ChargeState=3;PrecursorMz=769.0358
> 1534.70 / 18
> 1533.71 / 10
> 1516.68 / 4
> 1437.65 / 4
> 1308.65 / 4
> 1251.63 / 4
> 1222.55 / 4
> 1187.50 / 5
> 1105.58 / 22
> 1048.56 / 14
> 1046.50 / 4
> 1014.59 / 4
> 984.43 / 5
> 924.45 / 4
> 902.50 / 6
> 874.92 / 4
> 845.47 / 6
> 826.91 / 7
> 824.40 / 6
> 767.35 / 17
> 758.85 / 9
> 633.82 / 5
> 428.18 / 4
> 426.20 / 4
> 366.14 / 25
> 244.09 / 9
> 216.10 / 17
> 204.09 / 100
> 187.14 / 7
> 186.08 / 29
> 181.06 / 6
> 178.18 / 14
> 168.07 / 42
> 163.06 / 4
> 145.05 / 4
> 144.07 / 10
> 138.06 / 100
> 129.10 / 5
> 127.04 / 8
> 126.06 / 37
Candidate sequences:
1. SQNQVTIPSQDQEHGHKEN[Deamidated]K | 55%
2. SQNQVTIPSQDQ[Deamidated]EHGHKENK | 30%
From protein: Semenogelin-2 (SEMG2, Q02383)
Location: 446-465
Observed mass: 2304.086 Da
Peak identities for the leading candidate:
> 1534.70 / 18 y13
> 1533.71 / 10 n/a
> 1516.68 / 4 y13-H2O
> 1437.65 / 4 y12
> 1308.65 / 4 n/a
> 1251.63 / 4 n/a
> 1222.55 / 4 y10
> 1187.50 / 5 n/a
> 1105.58 / 22 n/a
> 1048.56 / 14 n/a
> 1046.50 / 4 n/a
> 1014.59 / 4 n/a
> 984.43 / 5 n/a
> 924.45 / 4 y16^2
> 902.50 / 6 n/a
> 874.92 / 4 y15^2
> 845.47 / 6 n/a
> 826.91 / 7 n/a
> 824.40 / 6 y14^2
> 767.35 / 17 n/a
> 758.85 / 9 y13-H2O^2
> 633.82 / 5 n/a
> 428.18 / 4 n/a
> 426.20 / 4 n/a
> 366.14 / 25 n/a
> 244.09 / 9 n/a
> 216.10 / 17 b2
> 204.09 / 100 n/a
> 187.14 / 7 n/a
> 186.08 / 29 n/a
> 181.06 / 6 n/a
> 178.18 / 14 n/a
> 168.07 / 42 n/a
> 163.06 / 4 n/a
> 145.05 / 4 n/a
> 144.07 / 10 n/a
> 138.06 / 100 n/a
> 129.10 / 5 y1-H2O
> 127.04 / 8 n/a
> 126.06 / 37 n/a

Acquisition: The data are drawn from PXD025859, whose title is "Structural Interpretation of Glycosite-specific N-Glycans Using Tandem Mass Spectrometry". Sample conditions: organism: Mus musculus; material: brain; treatment: hexosaminidase. Proteolysis: trypsin. MS instrument: Orbitrap Fusion Lumos | fragmentation: HCD.